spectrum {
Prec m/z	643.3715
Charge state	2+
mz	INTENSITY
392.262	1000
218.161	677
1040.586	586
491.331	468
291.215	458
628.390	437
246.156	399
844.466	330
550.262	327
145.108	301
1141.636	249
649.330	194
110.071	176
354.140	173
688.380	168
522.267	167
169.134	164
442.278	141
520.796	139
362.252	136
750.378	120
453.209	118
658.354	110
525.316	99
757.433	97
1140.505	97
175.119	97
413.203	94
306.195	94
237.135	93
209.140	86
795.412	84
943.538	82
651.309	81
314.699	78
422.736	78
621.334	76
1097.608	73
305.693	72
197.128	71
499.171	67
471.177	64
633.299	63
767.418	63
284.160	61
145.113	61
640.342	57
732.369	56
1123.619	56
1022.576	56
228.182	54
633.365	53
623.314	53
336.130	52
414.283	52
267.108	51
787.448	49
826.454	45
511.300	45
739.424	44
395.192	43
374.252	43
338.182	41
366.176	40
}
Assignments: immonium H = 110.07 | intact tag = 145.11 | internal PV-CO = 169.13 | internal PV = 197.13 | internal HV-CO = 209.14 | a1 = 218.16 | internal HV = 237.14 | b1 = 246.16 | internal EH = 267.11 | internal PVS = 284.16 | y1 = 291.22 | y4-H2O^2+ = 305.69 | y4^2+ = 314.70 | internal SEH-H2O = 336.13 | internal HVT = 338.18 | internal SEH = 354.14 | internal EHV = 366.18 | y2-H2O = 374.25 | y2 = 392.26 | internal PVSE = 413.20 | a3 = 414.28 | y6^2+ = 422.74 | b3 = 442.28 | internal VSEH = 453.21 | y3 = 491.33 | b4-H2O = 511.30 | y8^2+ = 520.80 | internal PVSEH = 550.26 | y4 = 628.39 | b5-H2O = 640.34 | internal PVSEHV = 649.33 | b5 = 658.35 | y5-H2O = 739.42 | y5 = 757.43 | a6 = 767.42 | b6 = 795.41 | y6-H2O = 826.45 | y6 = 844.47 | y7 = 943.54 | y8-H2O = 1022.58 | y8 = 1040.59
Hits:
  [iTRAQ4plex]-TPVSEHVTK[iTRAQ4plex] [firm, 99%]
Modifications: an iTRAQ 4-plex tag on the N-terminus and an iTRAQ 4-plex tag on K9 | Molecular formula: C51[13C]6H96N14[15N]2O17 | Monoisotopic mass: 1284.7281 Da | Mass error: +0.2 ppm | Backbone bonds with an ion: 8 of 8 | Protein's organism: Mus musculus | Neutral mass: 1284.728 Da | Residues the ladder does not order: none

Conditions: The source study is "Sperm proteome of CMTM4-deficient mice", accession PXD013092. The sample was obtained from Mus musculus. The sample: material: sperm; itraq mix: Cmtm4 knockout and wild type. Enzymatic digestion was performed using trypsin. Source instrument: Q Exactive.